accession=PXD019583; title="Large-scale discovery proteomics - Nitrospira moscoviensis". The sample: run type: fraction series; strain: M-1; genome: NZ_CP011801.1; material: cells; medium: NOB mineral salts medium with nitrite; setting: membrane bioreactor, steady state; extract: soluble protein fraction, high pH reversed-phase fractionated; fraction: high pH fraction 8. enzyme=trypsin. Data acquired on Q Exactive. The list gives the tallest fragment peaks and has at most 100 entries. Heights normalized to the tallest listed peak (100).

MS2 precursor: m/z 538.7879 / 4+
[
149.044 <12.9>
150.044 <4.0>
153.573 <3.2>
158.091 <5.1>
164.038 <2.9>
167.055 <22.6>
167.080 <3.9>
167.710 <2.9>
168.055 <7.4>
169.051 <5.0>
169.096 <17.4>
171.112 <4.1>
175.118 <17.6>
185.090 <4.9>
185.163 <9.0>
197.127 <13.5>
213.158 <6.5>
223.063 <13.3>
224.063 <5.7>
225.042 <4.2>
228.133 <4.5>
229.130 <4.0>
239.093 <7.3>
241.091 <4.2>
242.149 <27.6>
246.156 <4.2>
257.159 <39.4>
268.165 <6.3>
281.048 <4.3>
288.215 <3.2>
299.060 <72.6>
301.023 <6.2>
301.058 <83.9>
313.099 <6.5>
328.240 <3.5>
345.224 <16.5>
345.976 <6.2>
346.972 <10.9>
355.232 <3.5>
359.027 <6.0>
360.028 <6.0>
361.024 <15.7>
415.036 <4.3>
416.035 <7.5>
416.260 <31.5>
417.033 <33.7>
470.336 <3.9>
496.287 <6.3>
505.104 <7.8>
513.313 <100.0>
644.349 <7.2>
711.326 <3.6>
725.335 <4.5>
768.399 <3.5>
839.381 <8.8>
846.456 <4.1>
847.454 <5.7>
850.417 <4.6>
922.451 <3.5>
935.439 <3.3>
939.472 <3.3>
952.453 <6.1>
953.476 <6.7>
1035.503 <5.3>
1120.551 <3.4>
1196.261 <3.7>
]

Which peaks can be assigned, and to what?
175.118 = y_1 +R; 246.156 = y_2 +A; 345.224 = y_3 +V; 416.260 = y_4 +A; 513.313 = y_5 +P; 257.159 = y_5 2+; 644.349 = y_6 +M; 846.456 = y_8 +TT; 242.149 = b_3 +AAV; 355.232 = b_4 +L; 952.453 = b_10; 158.091 = y_1-NH3; 229.130 = y_2-NH3; 496.287 = y_5-NH3; 935.439 = b_10-NH3; 268.165 = PAV internal

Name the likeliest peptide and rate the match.
AAVLNASMGHIQITTMPAVAR - confident

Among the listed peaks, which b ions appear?
b3, b4 and b10.